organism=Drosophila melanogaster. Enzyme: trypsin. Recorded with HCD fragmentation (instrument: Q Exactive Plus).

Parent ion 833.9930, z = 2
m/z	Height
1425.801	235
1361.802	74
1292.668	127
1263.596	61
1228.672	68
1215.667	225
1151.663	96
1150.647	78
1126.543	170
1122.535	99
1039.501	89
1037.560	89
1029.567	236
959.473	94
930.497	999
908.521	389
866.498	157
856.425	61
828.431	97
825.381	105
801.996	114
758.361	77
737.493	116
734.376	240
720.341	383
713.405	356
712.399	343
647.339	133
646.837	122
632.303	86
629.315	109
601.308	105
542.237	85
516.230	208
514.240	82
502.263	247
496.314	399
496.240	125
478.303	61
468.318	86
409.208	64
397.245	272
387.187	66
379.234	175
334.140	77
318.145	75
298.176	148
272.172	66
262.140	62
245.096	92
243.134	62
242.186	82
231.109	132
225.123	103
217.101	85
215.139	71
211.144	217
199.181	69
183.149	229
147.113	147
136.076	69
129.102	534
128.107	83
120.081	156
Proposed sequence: KIPISVVPVPIM(ox)ETK
Match probability: 90%
PTMs: oxidation on M12
Chemical formula: C77H135N17O21S
Monoisotopic mass: 1665.9739 Da
Precursor mass error: -1.5 ppm
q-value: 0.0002
Protein: protein O-GlcNAcase (Oga, Q9VDC9)
Location: 453-467
Precursor neutral mass: 1665.971 Da
Stretches of unproven order: K1-I2, P3-I4, S5-V6, P8-V9, P10-T14
Marked peaks: 930.497 -> y(8), 129.102 -> y(1)-H2O, 496.314 -> PISVV internal, 713.405 -> y(13) 2+, 397.245 -> PISV internal, 734.376 -> y(6), 1029.567 -> y(9), 1425.801 -> y(13), 1215.667 -> y(11), 866.498 -> y(8)-CH4SO, 298.176 -> PIS internal, 147.113 -> y(1), 737.493 -> b(7), 801.996 -> prec-CH4SO 2+, 1151.663 -> y(11)-CH4SO, 242.186 -> b(2), 1361.802 -> y(13)-CH4SO
Apparently also in the isolation window: GEFAHSGFPEISFDK (2+), giving 262.140 -> y(2), 334.140 -> b(3), 409.208 -> y(3), 496.240 -> y(4), 542.237 -> b(5), 1126.543 -> y(10), 1263.596 -> y(11)